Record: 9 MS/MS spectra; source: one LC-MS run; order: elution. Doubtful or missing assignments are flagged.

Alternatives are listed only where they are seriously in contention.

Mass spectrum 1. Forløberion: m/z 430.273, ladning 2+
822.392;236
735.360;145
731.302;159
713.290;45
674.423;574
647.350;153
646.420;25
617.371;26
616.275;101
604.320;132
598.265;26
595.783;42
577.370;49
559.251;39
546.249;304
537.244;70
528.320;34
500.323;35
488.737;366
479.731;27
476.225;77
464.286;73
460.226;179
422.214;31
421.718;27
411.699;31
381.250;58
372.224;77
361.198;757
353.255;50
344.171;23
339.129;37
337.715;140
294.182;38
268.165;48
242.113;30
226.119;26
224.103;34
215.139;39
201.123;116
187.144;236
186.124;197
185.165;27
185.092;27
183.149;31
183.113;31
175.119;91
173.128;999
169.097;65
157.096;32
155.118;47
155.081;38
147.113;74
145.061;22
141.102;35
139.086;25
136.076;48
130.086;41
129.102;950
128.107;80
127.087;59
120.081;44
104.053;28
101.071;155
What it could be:
- GKPLGLFK [90%]
- GKPIGLFK [10%]
Identified fragments (top candidate):
822.392;236 unknown
735.360;145 unknown
731.302;159 unknown
713.290;45 unknown
674.423;574 y6
647.350;153 unknown
646.420;25 unknown
617.371;26 unknown
616.275;101 unknown
604.320;132 unknown
598.265;26 unknown
595.783;42 unknown
577.370;49 y5
559.251;39 unknown
546.249;304 unknown
537.244;70 unknown
528.320;34 unknown
500.323;35 unknown
488.737;366 unknown
479.731;27 unknown
476.225;77 unknown
464.286;73 y4
460.226;179 unknown
422.214;31 unknown
421.718;27 unknown
411.699;31 unknown
381.250;58 unknown
372.224;77 unknown
361.198;757 unknown
353.255;50 unknown
344.171;23 unknown
339.129;37 unknown
337.715;140 y6 2+
294.182;38 y2
268.165;48 unknown
242.113;30 unknown
226.119;26 unknown
224.103;34 unknown
215.139;39 unknown
201.123;116 unknown
187.144;236 unknown
186.124;197 b2
185.165;27 unknown
185.092;27 unknown
183.149;31 unknown
183.113;31 unknown
175.119;91 unknown
173.128;999 unknown
169.097;65 b2-NH3
157.096;32 unknown
155.118;47 unknown
155.081;38 unknown
147.113;74 y1
145.061;22 unknown
141.102;35 unknown
139.086;25 unknown
136.076;48 unknown
130.086;41 y1-NH3
129.102;950 y1-H2O
128.107;80 unknown
127.087;59 unknown
120.081;44 imm F
104.053;28 unknown
101.071;155 unknown

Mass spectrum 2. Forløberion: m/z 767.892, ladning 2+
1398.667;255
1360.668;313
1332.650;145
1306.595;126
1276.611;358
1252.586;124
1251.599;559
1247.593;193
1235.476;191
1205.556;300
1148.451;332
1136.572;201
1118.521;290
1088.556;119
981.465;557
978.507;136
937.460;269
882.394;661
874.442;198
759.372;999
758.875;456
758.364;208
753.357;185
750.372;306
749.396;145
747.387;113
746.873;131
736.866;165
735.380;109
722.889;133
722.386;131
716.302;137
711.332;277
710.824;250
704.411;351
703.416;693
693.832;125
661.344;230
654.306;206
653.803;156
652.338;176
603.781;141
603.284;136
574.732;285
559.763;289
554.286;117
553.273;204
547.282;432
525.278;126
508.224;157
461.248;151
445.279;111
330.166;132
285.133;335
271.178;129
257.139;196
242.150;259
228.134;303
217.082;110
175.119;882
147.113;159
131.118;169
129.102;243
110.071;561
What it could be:
- IQAERFENC(cam)VIR [99%]
Identified fragments:
1398.667;255 unknown
1360.668;313 b11
1332.650;145 unknown
1306.595;126 unknown
1276.611;358 y10-NH3
1252.586;124 unknown
1251.599;559 unknown
1247.593;193 b10
1235.476;191 unknown
1205.556;300 unknown
1148.451;332 unknown
1136.572;201 unknown
1118.521;290 unknown
1088.556;119 unknown
981.465;557 unknown
978.507;136 unknown
937.460;269 y7
882.394;661 unknown
874.442;198 b7
759.372;999 unknown
758.875;456 unknown
758.364;208 unknown
753.357;185 unknown
750.372;306 unknown
749.396;145 unknown
747.387;113 unknown
746.873;131 unknown
736.866;165 unknown
735.380;109 unknown
722.889;133 unknown
722.386;131 unknown
716.302;137 unknown
711.332;277 unknown
710.824;250 unknown
704.411;351 unknown
703.416;693 unknown
693.832;125 unknown
661.344;230 y5
654.306;206 unknown
653.803;156 unknown
652.338;176 unknown
603.781;141 y9-NH3 2+ iso1
603.284;136 y9-NH3 2+
574.732;285 unknown
559.763;289 unknown
554.286;117 unknown
553.273;204 unknown
547.282;432 y8 2+
525.278;126 unknown
508.224;157 unknown
461.248;151 unknown
445.279;111 unknown
330.166;132 unknown
285.133;335 unknown
271.178;129 y2-NH3
257.139;196 unknown
242.150;259 b2
228.134;303 unknown
217.082;110 unknown
175.119;882 y1
147.113;159 unknown
131.118;169 unknown
129.102;243 unknown
110.071;561 unknown

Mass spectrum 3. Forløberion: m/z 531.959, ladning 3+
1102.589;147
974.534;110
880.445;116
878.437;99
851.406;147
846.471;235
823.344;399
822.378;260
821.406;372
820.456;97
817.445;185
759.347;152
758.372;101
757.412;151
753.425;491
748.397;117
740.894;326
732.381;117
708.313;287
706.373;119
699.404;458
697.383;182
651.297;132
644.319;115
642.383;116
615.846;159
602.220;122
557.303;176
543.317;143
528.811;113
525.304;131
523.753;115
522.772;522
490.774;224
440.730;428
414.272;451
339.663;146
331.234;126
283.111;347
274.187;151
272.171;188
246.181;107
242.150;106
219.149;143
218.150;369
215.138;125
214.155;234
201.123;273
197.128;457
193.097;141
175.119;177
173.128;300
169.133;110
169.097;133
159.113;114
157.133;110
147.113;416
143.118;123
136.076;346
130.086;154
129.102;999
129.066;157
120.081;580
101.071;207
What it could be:
- LSYKQQFGVEPAVK [99%]
Identified fragments:
1102.589;147 y10
974.534;110 y9
880.445;116 unknown
878.437;99 b7-NH3
851.406;147 unknown
846.471;235 y8
823.344;399 unknown
822.378;260 unknown
821.406;372 unknown
820.456;97 unknown
817.445;185 unknown
759.347;152 unknown
758.372;101 unknown
757.412;151 unknown
753.425;491 unknown
748.397;117 b6
740.894;326 y13 2+
732.381;117 y13-NH3 2+
708.313;287 unknown
706.373;119 unknown
699.404;458 y7
697.383;182 y12 2+
651.297;132 unknown
644.319;115 unknown
642.383;116 y6
615.846;159 y11 2+
602.220;122 unknown
557.303;176 unknown
543.317;143 y5
528.811;113 unknown
525.304;131 y5-H2O
523.753;115 unknown
522.772;522 unknown
490.774;224 unknown
440.730;428 unknown
414.272;451 y4
339.663;146 unknown
331.234;126 unknown
283.111;347 unknown
274.187;151 unknown
272.171;188 unknown
246.181;107 y2
242.150;106 unknown
219.149;143 unknown
218.150;369 unknown
215.138;125 unknown
214.155;234 unknown
201.123;273 b2
197.128;457 unknown
193.097;141 unknown
175.119;177 unknown
173.128;300 a2
169.133;110 unknown
169.097;133 unknown
159.113;114 y3 2+
157.133;110 unknown
147.113;416 y1
143.118;123 unknown
136.076;346 imm Y
130.086;154 y1-NH3
129.102;999 y1-H2O
129.066;157 unknown
120.081;580 imm F
101.071;207 imm Q

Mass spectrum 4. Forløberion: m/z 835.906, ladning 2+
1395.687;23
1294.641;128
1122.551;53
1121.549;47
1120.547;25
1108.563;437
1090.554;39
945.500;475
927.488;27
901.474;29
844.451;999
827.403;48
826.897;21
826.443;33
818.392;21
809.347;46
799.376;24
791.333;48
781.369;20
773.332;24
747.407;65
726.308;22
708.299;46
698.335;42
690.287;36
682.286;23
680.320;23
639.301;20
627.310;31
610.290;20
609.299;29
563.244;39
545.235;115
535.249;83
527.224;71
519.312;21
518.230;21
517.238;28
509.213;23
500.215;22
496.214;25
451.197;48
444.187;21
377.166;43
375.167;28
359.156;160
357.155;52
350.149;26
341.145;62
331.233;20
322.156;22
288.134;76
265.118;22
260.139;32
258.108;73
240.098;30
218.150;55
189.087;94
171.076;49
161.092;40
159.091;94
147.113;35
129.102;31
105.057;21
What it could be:
- TSSTWYTPGGNSTIAK [99%]
Identified fragments:
1395.687;23 y13
1294.641;128 y12
1122.551;53 unknown
1121.549;47 unknown
1120.547;25 unknown
1108.563;437 y11
1090.554;39 y11-H2O
945.500;475 y10
927.488;27 y10-H2O
901.474;29 unknown
844.451;999 y9
827.403;48 unknown
826.897;21 prec-H2O 2+
826.443;33 y9-H2O
818.392;21 unknown
809.347;46 b7-H2O
799.376;24 unknown
791.333;48 unknown
781.369;20 unknown
773.332;24 unknown
747.407;65 unknown
726.308;22 b6
708.299;46 b6-H2O
698.335;42 unknown
690.287;36 unknown
682.286;23 unknown
680.320;23 unknown
639.301;20 unknown
627.310;31 unknown
610.290;20 unknown
609.299;29 unknown
563.244;39 b5
545.235;115 b5-H2O
535.249;83 a5
527.224;71 unknown
519.312;21 y5
518.230;21 unknown
517.238;28 unknown
509.213;23 unknown
500.215;22 unknown
496.214;25 unknown
451.197;48 TWY internal
444.187;21 unknown
377.166;43 b4
375.167;28 STW internal
359.156;160 b4-H2O
357.155;52 STW-H2O internal
350.149;26 WY internal
341.145;62 unknown
331.233;20 y3
322.156;22 WY-CO internal
288.134;76 TW internal
265.118;22 YT internal
260.139;32 TW-CO internal
258.108;73 b3-H2O
240.098;30 unknown
218.150;55 y2
189.087;94 b2
171.076;49 b2-H2O
161.092;40 a2
159.091;94 imm W
147.113;35 y1
129.102;31 y1-H2O
105.057;21 unknown

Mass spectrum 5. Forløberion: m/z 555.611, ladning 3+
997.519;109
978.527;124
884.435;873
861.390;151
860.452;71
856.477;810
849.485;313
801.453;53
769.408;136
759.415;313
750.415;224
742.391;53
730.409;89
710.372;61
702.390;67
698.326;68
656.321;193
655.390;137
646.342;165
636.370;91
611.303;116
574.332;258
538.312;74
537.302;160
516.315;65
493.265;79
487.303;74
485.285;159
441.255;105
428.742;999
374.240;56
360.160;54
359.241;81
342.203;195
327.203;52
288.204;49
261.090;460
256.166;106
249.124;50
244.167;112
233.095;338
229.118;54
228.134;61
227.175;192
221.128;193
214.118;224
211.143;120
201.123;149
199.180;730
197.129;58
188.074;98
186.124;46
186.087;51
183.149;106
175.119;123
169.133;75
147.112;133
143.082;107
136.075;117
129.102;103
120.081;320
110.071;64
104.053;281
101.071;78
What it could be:
- VNLC(cam)GGGFTGQSQALR [99%]
Identified fragments:
997.519;109 unknown
978.527;124 unknown
884.435;873 unknown
861.390;151 unknown
860.452;71 y8
856.477;810 unknown
849.485;313 unknown
801.453;53 unknown
769.408;136 unknown
759.415;313 y7
750.415;224 unknown
742.391;53 y7-NH3
730.409;89 unknown
710.372;61 unknown
702.390;67 y6
698.326;68 unknown
656.321;193 unknown
655.390;137 unknown
646.342;165 unknown
636.370;91 unknown
611.303;116 unknown
574.332;258 y5
538.312;74 unknown
537.302;160 unknown
516.315;65 unknown
493.265;79 unknown
487.303;74 y4
485.285;159 unknown
441.255;105 unknown
428.742;999 unknown
374.240;56 unknown
360.160;54 unknown
359.241;81 y3
342.203;195 unknown
327.203;52 b3
288.204;49 y2
261.090;460 unknown
256.166;106 unknown
249.124;50 unknown
244.167;112 unknown
233.095;338 unknown
229.118;54 unknown
228.134;61 unknown
227.175;192 unknown
221.128;193 unknown
214.118;224 b2
211.143;120 unknown
201.123;149 unknown
199.180;730 unknown
197.129;58 unknown
188.074;98 unknown
186.124;46 a2
186.087;51 unknown
183.149;106 unknown
175.119;123 y1
169.133;75 unknown
147.112;133 unknown
143.082;107 unknown
136.075;117 unknown
129.102;103 unknown
120.081;320 imm F
110.071;64 unknown
104.053;281 unknown
101.071;78 imm Q
Likely co-fragmented peptide: MEVNVYNIK (2+, m/z 555.29): 147.112: y1; 261.090: b2; 360.160: b3; 374.240: y3; 537.302: y4; 636.370: y5; 750.415: y6; 849.485: y7; 978.527: y8

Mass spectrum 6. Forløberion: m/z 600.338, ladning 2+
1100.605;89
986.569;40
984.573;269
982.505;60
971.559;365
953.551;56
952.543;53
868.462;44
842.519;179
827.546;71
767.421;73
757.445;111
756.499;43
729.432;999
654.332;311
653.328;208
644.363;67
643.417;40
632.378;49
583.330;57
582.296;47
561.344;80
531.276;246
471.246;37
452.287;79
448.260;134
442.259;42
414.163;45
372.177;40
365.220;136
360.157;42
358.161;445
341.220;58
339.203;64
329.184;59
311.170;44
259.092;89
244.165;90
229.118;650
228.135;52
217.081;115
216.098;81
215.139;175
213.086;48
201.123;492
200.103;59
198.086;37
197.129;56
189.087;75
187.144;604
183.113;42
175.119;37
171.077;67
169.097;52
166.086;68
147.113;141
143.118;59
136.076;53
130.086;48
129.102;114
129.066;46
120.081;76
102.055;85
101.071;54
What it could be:
- VEELPAIGLMK [99%]
Identified fragments:
1100.605;89 y10
986.569;40 unknown
984.573;269 unknown
982.505;60 unknown
971.559;365 y9
953.551;56 y9-H2O
952.543;53 unknown
868.462;44 unknown
842.519;179 y8
827.546;71 unknown
767.421;73 unknown
757.445;111 unknown
756.499;43 unknown
729.432;999 y7
654.332;311 unknown
653.328;208 unknown
644.363;67 unknown
643.417;40 unknown
632.378;49 y6
583.330;57 PAIGLM internal
582.296;47 unknown
561.344;80 y5
531.276;246 unknown
471.246;37 b4
452.287;79 PAIGL internal
448.260;134 y4
442.259;42 unknown
414.163;45 unknown
372.177;40 EEL internal
365.220;136 y7 2+
360.157;42 unknown
358.161;445 b3
341.220;58 unknown
339.203;64 PAIG internal
329.184;59 unknown
311.170;44 unknown
259.092;89 EE internal
244.165;90 unknown
229.118;650 b2
228.135;52 unknown
217.081;115 unknown
216.098;81 unknown
215.139;175 unknown
213.086;48 unknown
201.123;492 a2
200.103;59 unknown
198.086;37 unknown
197.129;56 unknown
189.087;75 unknown
187.144;604 unknown
183.113;42 unknown
175.119;37 unknown
171.077;67 unknown
169.097;52 PA internal
166.086;68 unknown
147.113;141 y1
143.118;59 unknown
136.076;53 unknown
130.086;48 y1-NH3
129.102;114 y1-H2O
129.066;46 unknown
120.081;76 unknown
102.055;85 imm E
101.071;54 unknown
Likely co-fragmented peptide: TIGGIIIPDTAK (2+, m/z 599.86): 215.139: b2; 329.184: b4; 531.276: y5; 644.363: y6; 757.445: y7; 984.573: y10

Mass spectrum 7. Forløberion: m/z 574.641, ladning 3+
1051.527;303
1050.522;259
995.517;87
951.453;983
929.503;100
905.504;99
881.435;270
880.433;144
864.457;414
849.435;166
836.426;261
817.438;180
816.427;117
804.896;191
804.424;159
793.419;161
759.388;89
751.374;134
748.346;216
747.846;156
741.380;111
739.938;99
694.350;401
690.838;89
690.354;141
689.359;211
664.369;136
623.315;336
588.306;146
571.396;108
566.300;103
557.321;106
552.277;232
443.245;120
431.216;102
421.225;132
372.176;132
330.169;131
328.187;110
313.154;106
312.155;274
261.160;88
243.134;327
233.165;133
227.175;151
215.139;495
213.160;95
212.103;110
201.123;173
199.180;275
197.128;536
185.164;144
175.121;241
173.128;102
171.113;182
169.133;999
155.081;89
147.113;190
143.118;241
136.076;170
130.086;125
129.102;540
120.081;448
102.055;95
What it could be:
- TTDLINTVAVAAGSNFK [99%]
Identified fragments:
1051.527;303 unknown
1050.522;259 unknown
995.517;87 unknown
951.453;983 unknown
929.503;100 unknown
905.504;99 unknown
881.435;270 unknown
880.433;144 unknown
864.457;414 y9
849.435;166 unknown
836.426;261 unknown
817.438;180 unknown
816.427;117 unknown
804.896;191 unknown
804.424;159 unknown
793.419;161 y8
759.388;89 b7
751.374;134 unknown
748.346;216 unknown
747.846;156 unknown
741.380;111 b7-H2O
739.938;99 unknown
694.350;401 y7
690.838;89 unknown
690.354;141 unknown
689.359;211 unknown
664.369;136 unknown
623.315;336 y6
588.306;146 unknown
571.396;108 unknown
566.300;103 unknown
557.321;106 unknown
552.277;232 y5
443.245;120 unknown
431.216;102 b4
421.225;132 unknown
372.176;132 unknown
330.169;131 unknown
328.187;110 unknown
313.154;106 unknown
312.155;274 unknown
261.160;88 unknown
243.134;327 unknown
233.165;133 unknown
227.175;151 unknown
215.139;495 unknown
213.160;95 unknown
212.103;110 unknown
201.123;173 unknown
199.180;275 unknown
197.128;536 unknown
185.164;144 unknown
175.121;241 unknown
173.128;102 unknown
171.113;182 unknown
169.133;999 unknown
155.081;89 unknown
147.113;190 y1
143.118;241 unknown
136.076;170 unknown
130.086;125 y1-NH3
129.102;540 y1-H2O
120.081;448 imm F
102.055;95 unknown

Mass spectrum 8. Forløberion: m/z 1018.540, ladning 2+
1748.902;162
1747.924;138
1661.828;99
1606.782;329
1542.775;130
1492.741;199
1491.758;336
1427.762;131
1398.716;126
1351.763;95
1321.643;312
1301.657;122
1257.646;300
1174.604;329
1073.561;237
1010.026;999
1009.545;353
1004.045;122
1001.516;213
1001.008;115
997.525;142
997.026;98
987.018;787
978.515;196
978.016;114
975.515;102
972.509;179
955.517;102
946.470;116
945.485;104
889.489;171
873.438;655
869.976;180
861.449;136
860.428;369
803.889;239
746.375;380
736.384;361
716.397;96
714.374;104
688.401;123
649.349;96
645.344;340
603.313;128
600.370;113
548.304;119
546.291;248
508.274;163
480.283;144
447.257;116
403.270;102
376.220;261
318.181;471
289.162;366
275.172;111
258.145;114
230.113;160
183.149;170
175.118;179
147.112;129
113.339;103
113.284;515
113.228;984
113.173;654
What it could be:
- (pyro)-QSVPILGTSPISIDRAENR [45%]
- (pyro)-QSVPILGTSPLSIDRAENR [45%]
Identified fragments (top candidate):
1748.902;162 unknown
1747.924;138 b17
1661.828;99 unknown
1606.782;329 unknown
1542.775;130 unknown
1492.741;199 unknown
1491.758;336 unknown
1427.762;131 unknown
1398.716;126 y13-NH3
1351.763;95 unknown
1321.643;312 unknown
1301.657;122 unknown
1257.646;300 y11
1174.604;329 unknown
1073.561;237 y9
1010.026;999 prec-NH3 2+
1009.545;353 prec-H2O 2+
1004.045;122 unknown
1001.516;213 unknown
1001.008;115 unknown
997.525;142 unknown
997.026;98 unknown
987.018;787 unknown
978.515;196 unknown
978.016;114 unknown
975.515;102 unknown
972.509;179 unknown
955.517;102 unknown
946.470;116 b10-NH3
945.485;104 b10-H2O
889.489;171 unknown
873.438;655 y7
869.976;180 y16 2+
861.449;136 y16-NH3 2+
860.428;369 unknown
803.889;239 unknown
746.375;380 unknown
736.384;361 unknown
716.397;96 unknown
714.374;104 unknown
688.401;123 unknown
649.349;96 unknown
645.344;340 y5
603.313;128 unknown
600.370;113 unknown
548.304;119 unknown
546.291;248 unknown
508.274;163 b5
480.283;144 unknown
447.257;116 unknown
403.270;102 unknown
376.220;261 unknown
318.181;471 unknown
289.162;366 y2
275.172;111 unknown
258.145;114 unknown
230.113;160 unknown
183.149;170 unknown
175.118;179 y1
147.112;129 unknown
113.339;103 unknown
113.284;515 unknown
113.228;984 unknown
113.173;654 unknown
Likely co-fragmented peptide: FGILDGLM(ox)TTVHSTTATQK (2+, m/z 1019.01): 147.112: y1; 275.172: y2; 318.181: b3; 376.220: y3; 447.257: y4; 546.291: b5; 548.304: y5; 603.313: b6; 649.349: y6; 716.397: b7; 736.384: y7; 972.509: y9; 1174.604: y11; 1301.657: b12

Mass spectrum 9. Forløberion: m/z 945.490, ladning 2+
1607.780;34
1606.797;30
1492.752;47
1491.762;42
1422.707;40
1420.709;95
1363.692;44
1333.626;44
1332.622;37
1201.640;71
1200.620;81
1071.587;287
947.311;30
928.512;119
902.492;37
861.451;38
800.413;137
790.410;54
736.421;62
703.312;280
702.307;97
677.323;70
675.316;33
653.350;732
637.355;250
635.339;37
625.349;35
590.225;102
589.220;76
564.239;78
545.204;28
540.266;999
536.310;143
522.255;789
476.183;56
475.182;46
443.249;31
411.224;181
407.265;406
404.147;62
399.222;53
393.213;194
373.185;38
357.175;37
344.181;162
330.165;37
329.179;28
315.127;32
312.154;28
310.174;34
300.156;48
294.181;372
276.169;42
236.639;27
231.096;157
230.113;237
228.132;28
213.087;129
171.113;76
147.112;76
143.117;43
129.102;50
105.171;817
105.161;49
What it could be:
- VALDAGYEPLALLC(cam)EQK [90%]
Identified fragments:
1607.780;34 unknown
1606.797;30 y14
1492.752;47 y13 iso1
1491.762;42 y13
1422.707;40 unknown
1420.709;95 y12
1363.692;44 y11
1333.626;44 unknown
1332.622;37 unknown
1201.640;71 unknown
1200.620;81 y10
1071.587;287 y9
947.311;30 unknown
928.512;119 unknown
902.492;37 unknown
861.451;38 y7
800.413;137 unknown
790.410;54 y6
736.421;62 unknown
703.312;280 unknown
702.307;97 unknown
677.323;70 y5
675.316;33 unknown
653.350;732 unknown
637.355;250 unknown
635.339;37 unknown
625.349;35 unknown
590.225;102 unknown
589.220;76 unknown
564.239;78 y4
545.204;28 unknown
540.266;999 unknown
536.310;143 unknown
522.255;789 unknown
476.183;56 unknown
475.182;46 unknown
443.249;31 unknown
411.224;181 unknown
407.265;406 unknown
404.147;62 unknown
399.222;53 b4
393.213;194 unknown
373.185;38 unknown
357.175;37 unknown
344.181;162 unknown
330.165;37 unknown
329.179;28 unknown
315.127;32 unknown
312.154;28 unknown
310.174;34 unknown
300.156;48 unknown
294.181;372 unknown
276.169;42 unknown
236.639;27 unknown
231.096;157 unknown
230.113;237 unknown
228.132;28 unknown
213.087;129 unknown
171.113;76 b2
147.112;76 y1
143.117;43 a2
129.102;50 y1-H2O
105.171;817 unknown
105.161;49 unknown

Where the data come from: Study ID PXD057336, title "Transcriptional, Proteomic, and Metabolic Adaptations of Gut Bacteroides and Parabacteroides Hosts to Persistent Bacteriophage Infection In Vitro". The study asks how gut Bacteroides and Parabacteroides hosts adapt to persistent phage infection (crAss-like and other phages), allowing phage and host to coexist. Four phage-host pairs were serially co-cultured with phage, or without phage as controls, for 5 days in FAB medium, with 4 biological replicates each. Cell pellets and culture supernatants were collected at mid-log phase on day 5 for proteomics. Proteolytic enzyme: trypsin. The mass spectrometer used was Orbitrap Exploris 480, with HCD as the fragmentation method.